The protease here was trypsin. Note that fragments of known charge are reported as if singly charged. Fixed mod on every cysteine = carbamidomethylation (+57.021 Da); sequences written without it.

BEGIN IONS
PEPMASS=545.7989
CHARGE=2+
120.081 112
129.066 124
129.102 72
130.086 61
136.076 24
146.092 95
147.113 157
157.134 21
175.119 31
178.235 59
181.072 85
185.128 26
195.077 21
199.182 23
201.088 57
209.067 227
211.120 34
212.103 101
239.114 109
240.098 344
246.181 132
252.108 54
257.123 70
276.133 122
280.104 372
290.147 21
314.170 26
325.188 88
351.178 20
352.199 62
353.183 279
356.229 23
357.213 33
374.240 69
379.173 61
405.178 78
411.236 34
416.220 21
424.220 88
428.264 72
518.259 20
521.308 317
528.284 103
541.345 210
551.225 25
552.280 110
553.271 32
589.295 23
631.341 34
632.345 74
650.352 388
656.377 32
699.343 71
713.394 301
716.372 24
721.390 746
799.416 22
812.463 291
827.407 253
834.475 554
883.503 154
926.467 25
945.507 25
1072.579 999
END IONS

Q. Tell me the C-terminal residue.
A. The residue is lysine (K).

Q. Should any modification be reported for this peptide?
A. None.

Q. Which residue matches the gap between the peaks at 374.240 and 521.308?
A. gap=147.068; residue=phenylalanine (F); residue mass=147.068

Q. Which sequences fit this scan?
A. QQLAEFQVK
ID confidence: high, 99%

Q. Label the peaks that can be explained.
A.
120.081	imm F
129.102	y1-18
130.086	y1-17
147.113	y1
157.134	internal LA-28
185.128	internal LA
201.088	internal AE
239.114	b2-18
240.098	b2-17
246.181	y2
257.123	b2
276.133	internal FQ
314.170	internal LAE
352.199	b3-18
353.183	b3-17
356.229	y3-18
357.213	y3-17
374.240	y3
405.178	internal EFQ
424.220	b4-17
521.308	y4
552.280	b5-18
632.345	y5-18
650.352	y5
699.343	b6-18
721.390	y6
827.407	b7-18
834.475	y7
926.467	b8-18
945.507	y8-17

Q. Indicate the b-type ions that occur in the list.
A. b2.

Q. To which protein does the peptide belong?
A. Dysbindin domain-containing protein 1 (LOC113494257, A0A7E5VJ46, Trichoplusia ni), residues 192 to 200.

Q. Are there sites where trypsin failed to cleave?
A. No missed cleavages.